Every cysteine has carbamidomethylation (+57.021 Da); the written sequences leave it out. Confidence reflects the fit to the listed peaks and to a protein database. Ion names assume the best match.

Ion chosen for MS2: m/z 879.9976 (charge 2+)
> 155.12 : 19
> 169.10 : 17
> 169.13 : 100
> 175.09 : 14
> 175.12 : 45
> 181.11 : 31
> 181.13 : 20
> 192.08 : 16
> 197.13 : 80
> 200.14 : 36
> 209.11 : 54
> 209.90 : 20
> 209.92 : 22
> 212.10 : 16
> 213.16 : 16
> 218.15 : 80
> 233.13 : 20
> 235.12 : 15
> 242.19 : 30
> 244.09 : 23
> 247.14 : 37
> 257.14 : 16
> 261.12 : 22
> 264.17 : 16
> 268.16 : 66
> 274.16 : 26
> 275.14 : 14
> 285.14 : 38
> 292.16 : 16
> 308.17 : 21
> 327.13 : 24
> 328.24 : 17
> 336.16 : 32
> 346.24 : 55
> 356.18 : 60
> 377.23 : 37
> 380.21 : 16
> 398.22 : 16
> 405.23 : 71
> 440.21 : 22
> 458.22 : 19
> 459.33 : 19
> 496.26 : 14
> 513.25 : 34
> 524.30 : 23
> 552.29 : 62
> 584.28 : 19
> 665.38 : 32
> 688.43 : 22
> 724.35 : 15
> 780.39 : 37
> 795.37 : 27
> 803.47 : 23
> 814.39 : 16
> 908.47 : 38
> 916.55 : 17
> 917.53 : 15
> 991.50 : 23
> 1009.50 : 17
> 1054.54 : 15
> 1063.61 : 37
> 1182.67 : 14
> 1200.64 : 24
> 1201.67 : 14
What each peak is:
* 218.15 = y2 +AK
* 346.24 = y3 +K
* 459.33 = y4 +L
* 688.43 = y6 +QT
* 803.47 = y7 +D
* 916.55 = y8 +I
* 1063.61 = y9 +F
* 292.16 = b2 +KY
* 200.14 = y2-H2O
* 328.24 = y3-H2O
* 1182.67 = y10-H2O
* 274.16 = b2-H2O
* 275.14 = b2-NH3
* 1054.54 = b9-NH3
* 264.17 = a2
First choice: KYPVAHFIDQTLKAK, probability 99%
PTMs: none
Elemental formula: C83H131N21O21
Error: -1.2 ppm
Backbone bonds with an ion: 8 of 14
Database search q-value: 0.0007
Organism: Homo sapiens
Observed mass: 1757.981 Da

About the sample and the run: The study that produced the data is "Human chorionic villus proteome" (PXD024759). Sample from Homo sapiens. Recorded for this sample: material: chorionic villus. Digestion: trypsin. Instrument of acquisition: Q Exactive.